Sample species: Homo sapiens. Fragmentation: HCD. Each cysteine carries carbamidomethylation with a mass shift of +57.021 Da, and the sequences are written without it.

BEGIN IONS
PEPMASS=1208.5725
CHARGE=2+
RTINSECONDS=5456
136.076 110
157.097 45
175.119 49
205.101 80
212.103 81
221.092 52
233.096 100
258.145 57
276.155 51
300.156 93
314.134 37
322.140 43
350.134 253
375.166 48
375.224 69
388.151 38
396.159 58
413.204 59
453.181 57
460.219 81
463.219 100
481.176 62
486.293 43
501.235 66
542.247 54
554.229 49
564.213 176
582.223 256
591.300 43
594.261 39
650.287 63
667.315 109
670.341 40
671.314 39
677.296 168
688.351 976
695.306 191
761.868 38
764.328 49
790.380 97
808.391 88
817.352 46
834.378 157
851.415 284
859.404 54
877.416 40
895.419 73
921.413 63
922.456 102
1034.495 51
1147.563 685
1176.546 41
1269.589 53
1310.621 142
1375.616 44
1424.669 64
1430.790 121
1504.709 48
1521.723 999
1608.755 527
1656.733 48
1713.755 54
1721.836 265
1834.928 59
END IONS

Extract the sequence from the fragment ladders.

The precursor appears at m/z 1208.5725 with charge 2+; its neutral mass is 2415.130 Da.

For the y series, read from the C-terminus and start from water plus a proton (19.018):
y2 276.155: +257.137 = a gap that may be E + K, or R + T (this step gives no order)
y3 375.224: +99.069 = V
y5 591.300: +216.076 = a gap that may be D + T, or E + S (this step gives no order)
y6 688.351: +97.051 = P
y7 851.415: +163.064 = Y
y8 922.456: +71.041 = A
y10 1147.563: +225.107 = a gap that may be P + Q (this step gives no order)
y11 1310.621: +163.058 = Y
y12 1424.669: +114.048 = N
y13 1521.723: +97.054 = P
y14 1608.755: +87.032 = S
y15 1721.836: +113.081 = L/I
y16 1834.928: +113.092 = L/I
Taking the last y ion from MH+ leaves 581.21 = a stretch that the mass alone does not identify

Stepping through the b ions from the N-terminus, beginning from a proton (1.007):
b2 233.096: +232.089 = a gap that may be M + T (this step gives no order)
b3 396.159: +163.063 = Y
b4 453.181: +57.022 = G
b5 582.223: +129.042 = E
b6 695.306: +113.083 = L/I
b7 808.391: +113.085 = L/I
b8 895.419: +87.028 = S
b 1269.589: +374.170 = a stretch that the mass alone does not identify

Together the steps give (232.089 Da)YGELLSPNY(225.107 Da)AYP(216.076 Da)V(257.137 Da), with each open stretch written as its mass. Each L may be isoleucine.

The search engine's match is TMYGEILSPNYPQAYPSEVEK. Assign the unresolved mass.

232.089 Da is TM, whose residues add up to 232.088.
225.107 Da is PQ, whose residues add up to 225.111.
216.076 Da is SE, whose residues add up to 216.075.
257.137 Da is EK, whose residues add up to 257.138.
Its calculated mass is 2415.130 Da, and the precursor gives 2415.130.

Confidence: 99%
Peak labels: 136.076 is imm Y | 205.101 is a2 | 212.103 is internal-PN | 221.092 is internal-YG | 233.096 is b2 | 258.145 is y2-H2O | 276.155 is y2 | 300.156 is internal-GEI | 314.134 is internal-PSE | 350.134 is internal-YGE | 375.166 is internal-PNY | 375.224 is y3 | 396.159 is b3 | 413.204 is internal-PSEV | 453.181 is b4 | 460.219 is internal-YPQA | 463.219 is internal-YGEI | 481.176 is internal-MYGE | 542.247 is internal-PSEVE | 554.229 is a5 | 564.213 is b5-H2O | 582.223 is b5 | 591.300 is y5 | 667.315 is a6 | 670.341 is y6-H2O | 671.314 is internal-PNYPQA | 677.296 is b6-H2O | 688.351 is y6 | 695.306 is b6 | 790.380 is b7-H2O | 808.391 is b7 | 851.415 is y7 | 877.416 is b8-H2O | 895.419 is b8 | 922.456 is y8 | 1147.563 is y10 | 1269.589 is b11 | 1310.621 is y11 | 1424.669 is y12 | 1504.709 is y13-NH3 | 1521.723 is y13 | 1608.755 is y14 | 1721.836 is y15 | 1834.928 is y16